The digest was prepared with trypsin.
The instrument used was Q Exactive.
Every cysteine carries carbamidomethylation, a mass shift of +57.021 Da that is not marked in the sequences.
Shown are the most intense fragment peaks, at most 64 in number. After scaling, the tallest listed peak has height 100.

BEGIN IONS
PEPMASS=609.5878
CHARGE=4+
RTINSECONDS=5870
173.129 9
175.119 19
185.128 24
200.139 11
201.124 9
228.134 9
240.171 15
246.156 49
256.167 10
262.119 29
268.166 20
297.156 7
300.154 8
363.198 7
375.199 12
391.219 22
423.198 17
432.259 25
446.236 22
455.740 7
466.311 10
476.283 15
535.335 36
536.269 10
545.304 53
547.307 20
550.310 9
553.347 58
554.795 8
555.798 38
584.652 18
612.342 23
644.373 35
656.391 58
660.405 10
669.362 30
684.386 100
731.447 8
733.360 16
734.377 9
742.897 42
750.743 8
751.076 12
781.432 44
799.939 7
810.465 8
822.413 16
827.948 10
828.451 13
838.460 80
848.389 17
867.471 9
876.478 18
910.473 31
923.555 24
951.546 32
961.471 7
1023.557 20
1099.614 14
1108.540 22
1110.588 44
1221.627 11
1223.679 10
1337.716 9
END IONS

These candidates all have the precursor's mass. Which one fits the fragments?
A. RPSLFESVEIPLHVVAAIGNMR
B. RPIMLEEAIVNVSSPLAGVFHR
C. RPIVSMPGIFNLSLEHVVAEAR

C
A count of matched b and y ions gives 2 for A, 1 for B and 26 for C.

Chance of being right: 99%
Ions assigned: internal LS-CO 173.129; y1+ 175.119; internal NL-CO 200.139; internal LS 201.124; internal NL 228.134; y2+ 246.156; internal FN 262.119; internal PGI 268.166; y3+ 375.199; b7++ 391.219; y4+ 446.236; y8++ 455.740; b4+ 466.311; b5-H2O+ 535.335; y5+ 545.304; b5+ 553.347; y10++ 555.798; y16+++ 584.652; y11++ 612.342; y6+ 644.373; a6+ 656.391; y12++ 669.362; b6+ 684.386; y13-NH3++ 734.377; y13++ 742.897; b7+ 781.432; a8+ 810.465; b15++ 827.948; b15++ M+1 828.451; b8+ 838.460; y16-H2O++ 867.471; y16++ 876.478; y8+ 910.473; a9+ 923.555; b9+ 951.546; y9+ 1023.557; y10+ 1110.588; y11+ 1223.679; y12+ 1337.716
Likely co-fragmented peptide: AIDVAHIFIDWDGTVR/3 at m/z 609.98, with b2+ 185.128; b3+ 300.154; y4+ 432.259; y6+ 733.360; y7+ 848.389; y8+ 961.471; y9+ 1108.540; y10+ 1221.627